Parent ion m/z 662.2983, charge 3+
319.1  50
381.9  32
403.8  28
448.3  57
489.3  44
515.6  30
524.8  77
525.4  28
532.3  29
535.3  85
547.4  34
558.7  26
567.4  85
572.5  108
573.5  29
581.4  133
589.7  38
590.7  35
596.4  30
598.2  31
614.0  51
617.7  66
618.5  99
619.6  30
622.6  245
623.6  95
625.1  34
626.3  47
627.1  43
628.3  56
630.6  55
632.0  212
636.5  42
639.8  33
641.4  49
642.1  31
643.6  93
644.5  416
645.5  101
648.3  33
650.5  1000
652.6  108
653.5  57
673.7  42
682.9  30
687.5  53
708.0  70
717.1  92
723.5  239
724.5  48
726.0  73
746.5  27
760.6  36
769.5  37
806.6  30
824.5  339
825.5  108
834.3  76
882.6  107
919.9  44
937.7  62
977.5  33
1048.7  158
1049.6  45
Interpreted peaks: 448.3: y4+, 489.3: b9++, 535.3: y5+, 572.5: b11-H2O++, 581.4: b11++, 618.5: b6+, 619.6: b6+ iso1, 622.6: y6+, 623.6: y6+ iso1, 632.0: b12++, 717.1: b14-H2O++, 723.5: y7+, 724.5: y7+ iso1, 726.0: b14++, 769.5: b15++, 824.5: y8+, 825.5: y8+ iso1, 882.6: b17-H2O++, 937.7: y9+, 977.5: b9+, 1048.7: b10+, 1049.6: b10+ iso1
Peptide call: VSTKDSDEDALTTSSEN[Deamidated]GK (probable, 95%)
Mods: deamidation on N17
Calculated mass: 1983.8757 Da
Cleavages seen: 8 of 18
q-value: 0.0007
Source protein: ABC-type Na+ efflux pump, permease component (SAMN02745229_03654, A0A1M6E468)
Location: 444-462

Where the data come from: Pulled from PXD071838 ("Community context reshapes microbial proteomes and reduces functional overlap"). The proteins were cleaved with trypsin. The spectra were recorded with CID fragmentation. Fragment masses are of low resolution, good to about 0.5 m/z.